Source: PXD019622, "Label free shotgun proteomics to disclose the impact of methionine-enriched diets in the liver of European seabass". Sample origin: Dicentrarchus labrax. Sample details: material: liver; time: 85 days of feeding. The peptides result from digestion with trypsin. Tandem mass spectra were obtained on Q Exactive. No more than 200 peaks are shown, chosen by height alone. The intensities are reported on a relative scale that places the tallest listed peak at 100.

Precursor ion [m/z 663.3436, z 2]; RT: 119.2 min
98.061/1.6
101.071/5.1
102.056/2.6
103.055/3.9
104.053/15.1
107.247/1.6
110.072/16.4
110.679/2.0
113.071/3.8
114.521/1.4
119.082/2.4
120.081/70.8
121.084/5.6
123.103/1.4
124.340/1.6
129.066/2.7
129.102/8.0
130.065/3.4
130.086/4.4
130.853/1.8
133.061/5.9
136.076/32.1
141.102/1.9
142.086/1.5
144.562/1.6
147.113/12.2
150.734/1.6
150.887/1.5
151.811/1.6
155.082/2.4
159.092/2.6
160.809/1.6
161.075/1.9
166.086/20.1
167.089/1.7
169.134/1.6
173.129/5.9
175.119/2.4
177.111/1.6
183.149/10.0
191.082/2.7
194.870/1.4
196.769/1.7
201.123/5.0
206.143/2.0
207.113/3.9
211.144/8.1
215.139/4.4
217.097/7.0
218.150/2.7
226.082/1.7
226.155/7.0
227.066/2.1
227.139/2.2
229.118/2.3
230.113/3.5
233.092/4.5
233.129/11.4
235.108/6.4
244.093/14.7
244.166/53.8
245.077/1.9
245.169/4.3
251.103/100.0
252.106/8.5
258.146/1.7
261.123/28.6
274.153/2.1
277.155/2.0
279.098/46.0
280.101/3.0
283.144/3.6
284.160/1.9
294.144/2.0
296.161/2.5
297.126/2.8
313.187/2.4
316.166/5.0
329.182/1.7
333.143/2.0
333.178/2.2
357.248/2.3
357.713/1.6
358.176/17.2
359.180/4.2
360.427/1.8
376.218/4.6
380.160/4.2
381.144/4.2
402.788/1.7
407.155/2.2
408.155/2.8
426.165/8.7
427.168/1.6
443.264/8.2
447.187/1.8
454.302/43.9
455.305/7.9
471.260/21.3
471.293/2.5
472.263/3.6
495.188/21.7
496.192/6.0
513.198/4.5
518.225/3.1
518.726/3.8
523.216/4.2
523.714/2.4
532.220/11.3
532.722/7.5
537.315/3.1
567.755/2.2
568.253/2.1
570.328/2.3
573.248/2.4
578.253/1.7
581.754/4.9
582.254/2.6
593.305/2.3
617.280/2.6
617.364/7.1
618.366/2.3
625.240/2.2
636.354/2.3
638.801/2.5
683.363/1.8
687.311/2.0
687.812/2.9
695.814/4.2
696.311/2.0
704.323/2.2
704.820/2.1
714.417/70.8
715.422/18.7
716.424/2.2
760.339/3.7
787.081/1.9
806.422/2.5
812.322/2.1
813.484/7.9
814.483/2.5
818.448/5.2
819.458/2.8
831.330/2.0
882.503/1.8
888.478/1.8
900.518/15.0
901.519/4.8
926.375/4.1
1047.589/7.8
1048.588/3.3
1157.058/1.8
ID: DYFSVPYPLPK (confident)
Mods: none
Calculated mass: 1324.6703 Da
Error: +1.7 ppm
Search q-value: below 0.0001
Source protein: Aminopeptidase (npepps, A0A8C4HM82)
Residues: 301-311
Taxon: Dicentrarchus labrax
Residues whose order the peaks leave open: D1-Y2
Fragment annotation:
immonium F: 120.081
immonium F isotope: 121.084
y1-H2O: 129.102
y1-NH3: 130.086
immonium Y: 136.076
y1: 147.113
internal-PL-CO: 183.149
internal-FS-CO: 207.113
internal-PL: 211.144
internal-FS-H2O: 217.097
y2-H2O: 226.155
y2-NH3: 227.139
internal-PY-CO: 233.129
internal-FS: 235.108
y2: 244.166
y2 isotope: 245.169
a2: 251.103
a2 isotope: 252.106
internal-PY: 261.123
b2: 279.098
b2 isotope: 280.101
internal-SVP: 284.160
y3: 357.248
y6++: 357.713
internal-PYP: 358.176
internal-PYP isotope: 359.180
b3-H2O: 408.155
b3: 426.165
b3 isotope: 427.168
y4: 454.302
y4 isotope: 455.305
internal-PYPL: 471.260
internal-PYPL isotope: 472.263
b4-H2O: 495.188
b4-H2O isotope: 496.192
b4: 513.198
y5: 617.364
y5 isotope: 618.366
y6: 714.417
y6 isotope: 715.422
y6 2nd isotope: 716.424
y7: 813.484
y7 isotope: 814.483
y8-H2O: 882.503
y8: 900.518
y8 isotope: 901.519
y9: 1047.589
y9 isotope: 1048.588